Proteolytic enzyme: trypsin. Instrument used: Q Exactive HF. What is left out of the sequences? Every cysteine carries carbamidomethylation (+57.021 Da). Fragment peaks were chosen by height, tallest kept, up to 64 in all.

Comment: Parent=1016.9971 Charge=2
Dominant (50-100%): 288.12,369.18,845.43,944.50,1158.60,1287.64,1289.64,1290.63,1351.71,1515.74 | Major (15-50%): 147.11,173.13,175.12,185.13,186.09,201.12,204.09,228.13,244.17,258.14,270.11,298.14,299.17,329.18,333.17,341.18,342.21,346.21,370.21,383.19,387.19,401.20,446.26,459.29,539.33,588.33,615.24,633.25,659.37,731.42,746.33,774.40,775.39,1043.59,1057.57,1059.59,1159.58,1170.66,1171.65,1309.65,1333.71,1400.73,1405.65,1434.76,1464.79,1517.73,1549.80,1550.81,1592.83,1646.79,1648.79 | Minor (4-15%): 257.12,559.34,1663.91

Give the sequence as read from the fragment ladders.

The neutral mass of the precursor (m/z 1016.9971, 2+) is 2031.980 Da.

Beginning at water plus a proton (19.018), read the y ions from the C-terminus:
y1 147.11: +128.09 = K
y3 346.21: +199.10 = a gap, perhaps A + Q
y4 459.29: +113.08 = L/I
y5 588.33: +129.04 = E
y6 659.37: +71.04 = A
y7 774.40: +115.03 = D
y8 845.43: +71.03 = A
y9 944.50: +99.07 = V
y10 1043.59: +99.09 = V
y11 1158.60: +115.01 = D
y12 1287.64: +129.04 = E
y13 1400.73: +113.09 = L/I
y14 1515.74: +115.01 = D
y15 1646.79: +131.05 = M
From the last y ion to the whole peptide (MH+): 386.20 = an unread stretch

b-ion ladder, read starting at the N-terminus, from a single proton (1.007):
b 288.12: +287.11 = a gap, perhaps T + W
b 387.19: +99.07 = V
b 633.25: +246.06 = a gap, perhaps D + M
b 746.33: +113.08 = L/I

Result: (287.11 Da)VMDLEDVVADAEL(199.10 Da)K, incomplete where a mass is shown. L stands for leucine or isoleucine, which have the same mass.

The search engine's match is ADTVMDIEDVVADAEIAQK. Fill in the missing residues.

287.11: ADT, 287.112 by calculation
199.10: AQ, 199.096 by calculation
The whole peptide comes to 2031.967 Da, against 2031.980 measured.

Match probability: 0.90
Ions assigned:
m/z 147.11: y1
m/z 346.21: y3
m/z 459.29: y4
m/z 588.33: y5
m/z 659.37: y6
m/z 774.40: y7
m/z 845.43: y8
m/z 944.50: y9
m/z 1043.59: y10
m/z 1158.60: y11
m/z 1287.64: y12
m/z 1400.73: y13
m/z 1515.74: y14
m/z 1646.79: y15
m/z 288.12: b3
m/z 387.19: b4
m/z 633.25: b6
m/z 746.33: b7
m/z 258.14: y2-17
m/z 329.18: y3-17
m/z 270.11: b3-18
m/z 369.18: b4-18
m/z 615.24: b6-18
m/z 173.13: internal TV-28
m/z 185.13: internal IA
m/z 201.12: internal TV